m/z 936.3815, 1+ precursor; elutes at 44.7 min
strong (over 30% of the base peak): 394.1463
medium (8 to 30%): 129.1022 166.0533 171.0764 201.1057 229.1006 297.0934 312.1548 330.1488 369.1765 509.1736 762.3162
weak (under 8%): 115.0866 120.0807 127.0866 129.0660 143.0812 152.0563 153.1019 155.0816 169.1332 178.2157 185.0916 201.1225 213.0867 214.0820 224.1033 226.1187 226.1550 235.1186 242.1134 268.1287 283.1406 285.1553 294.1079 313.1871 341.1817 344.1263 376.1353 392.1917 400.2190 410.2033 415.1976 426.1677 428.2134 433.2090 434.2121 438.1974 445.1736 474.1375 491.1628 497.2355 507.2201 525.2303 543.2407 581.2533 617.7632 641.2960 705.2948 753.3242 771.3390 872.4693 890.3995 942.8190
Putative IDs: {"SSGPVDPMM(+15.99)": 0.99}
Modifications: oxidation on M9 | Calculated monoisotopic mass: 935.3729 Da | Precursor mass error: +1.5 ppm | Cleavages seen: 6 of 8 | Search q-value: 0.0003 | Neutral mass: 935.374 Da
Assignments:
- internal-GP-CO, 127.0866
- internal-GP, 155.0816
- y1+, 166.0533
- internal-DP-CO, 185.0916
- internal-PM-CO, 201.1057
- internal-DP, 213.0867
- internal-SGP-H2O, 224.1033
- internal-PM, 229.1006
- internal-SGP, 242.1134
- y2+, 297.0934
- internal-PVD, 312.1548
- y3-CH4SO+, 330.1488
- internal-SGPV, 341.1817
- internal-DPM, 344.1263
- internal-GPVD, 369.1765
- y3-H2O+, 376.1353
- y3+, 394.1463
- a5+, 400.2190
- b5-H2O+, 410.2033
- b5+, 428.2134
- y4-CH4SO+, 445.1736
- y4-H2O+, 491.1628
- y4+, 509.1736
- b6-H2O+, 525.2303
- b6+, 543.2407
- y6-CH4SO+, 641.2960
- y6+, 705.2948
- b8-H2O+, 753.3242
- y7+, 762.3162
- b8+, 771.3390

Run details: Derived from Homo sapiens. Sample conditions: extract: HLA-I bound peptides (immunoprecipitation). The peptides were measured without protease digestion. The fragmentation method was HCD, and the measurements were made on Orbitrap Fusion Lumos.